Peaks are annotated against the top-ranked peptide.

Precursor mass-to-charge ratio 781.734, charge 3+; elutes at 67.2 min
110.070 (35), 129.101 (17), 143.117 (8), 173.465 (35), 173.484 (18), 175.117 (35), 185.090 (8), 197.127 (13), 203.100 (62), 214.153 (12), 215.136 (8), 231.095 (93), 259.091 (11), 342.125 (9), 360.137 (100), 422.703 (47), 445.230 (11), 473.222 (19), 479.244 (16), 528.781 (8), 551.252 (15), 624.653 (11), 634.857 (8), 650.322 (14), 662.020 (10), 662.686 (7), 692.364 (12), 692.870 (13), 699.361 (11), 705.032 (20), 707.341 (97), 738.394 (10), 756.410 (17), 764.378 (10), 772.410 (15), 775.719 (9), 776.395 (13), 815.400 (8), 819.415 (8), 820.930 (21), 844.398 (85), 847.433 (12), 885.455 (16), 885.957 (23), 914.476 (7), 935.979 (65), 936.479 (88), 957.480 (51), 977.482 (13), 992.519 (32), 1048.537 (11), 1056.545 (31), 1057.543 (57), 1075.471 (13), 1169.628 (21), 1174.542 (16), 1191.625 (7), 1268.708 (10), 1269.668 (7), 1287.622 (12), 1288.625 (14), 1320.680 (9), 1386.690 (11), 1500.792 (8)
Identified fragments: imm. H at 110.070, y1 at 175.117, IT-H2O internal at 197.127, a2 at 203.100, IT internal at 215.136, b2 at 231.095, EE internal at 259.091, b3-H2O at 342.125, b3 at 360.137, y7++ at 422.703, b4 at 473.222, y8++ at 479.244, y9++ at 528.781, y4 at 551.252, y11++ at 634.857, y5 at 650.322, y17+++ at 662.020, y12++ at 692.364, y12++ 13C at 692.870, y18+++ at 705.032, y6 at 707.341, y13++ at 756.410, parent-H2O+++ at 775.719, y14++ at 820.930, y7 at 844.398, b15++ at 847.433, y15++ at 885.455, y15++ 13C at 885.957, y16++ at 935.979, y16++ 13C at 936.479, y8 at 957.480, y17++ at 992.519, y18-NH3++ at 1048.537, y9 at 1056.545, b9 at 1075.471, y10 at 1169.628, b10 at 1174.542, y11 at 1268.708, b11 at 1287.622, b11 13C at 1288.625, b12 at 1386.690
Best match: TEEITEEKDVLVLHGVNFDR
Probability correct: 99%
Modified residues: none
Monoisotopic mass: 2342.1754 Da
Intensity explained: 79%
Cleavages seen: 16 of 19
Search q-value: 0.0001
Observed mass: 2342.180 Da
Stretches of unproven order: T1-E2, N17-D19

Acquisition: The origin of the sample is Labeo rohita. SDS lysis, FASP trypsin digestion, C18 tip cleanup; 1 ug peptides on Easy-nLC 1200 with Orbitrap Fusion, 120 min gradient, DDA, label-free quantification. Sample details: material: intestine tissue; treatment: vehicle (PBS injection); time: 48 hours post infection. Proteolysis was carried out with trypsin. Fragmentation: HCD; instrument: Orbitrap Fusion.